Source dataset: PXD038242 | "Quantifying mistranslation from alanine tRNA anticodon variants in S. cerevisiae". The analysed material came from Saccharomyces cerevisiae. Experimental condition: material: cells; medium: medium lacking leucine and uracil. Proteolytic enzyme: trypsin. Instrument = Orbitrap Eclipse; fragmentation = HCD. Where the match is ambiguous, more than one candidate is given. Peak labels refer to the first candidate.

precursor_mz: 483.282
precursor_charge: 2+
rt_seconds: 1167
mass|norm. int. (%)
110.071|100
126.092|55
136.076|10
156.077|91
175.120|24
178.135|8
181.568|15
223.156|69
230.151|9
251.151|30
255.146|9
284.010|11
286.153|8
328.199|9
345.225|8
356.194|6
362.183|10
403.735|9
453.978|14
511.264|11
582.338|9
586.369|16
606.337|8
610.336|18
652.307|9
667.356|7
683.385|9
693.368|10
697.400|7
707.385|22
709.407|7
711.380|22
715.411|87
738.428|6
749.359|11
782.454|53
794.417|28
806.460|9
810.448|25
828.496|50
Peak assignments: {"175.120": "y1 +R", "345.225": "y2 +K(+42.01)", "586.369": "y4 +LQ", "715.411": "y5 +E", "828.496": "y6 +I", "251.151": "b2 +HI", "328.199": "y2-NH3", "697.400": "y5-H2O", "362.183": "b3-H2O", "223.156": "a2", "110.071": "H immonium", "126.092": "K(ac)-NH3 immonium"}
Best hit: HIELQK(+42.01)R [firm, 99%]
Modified residues: acetylation on K6
Formula: C42H72N14O12
Monoisotopic mass: 964.5454 Da
Observed mass: 964.549 Da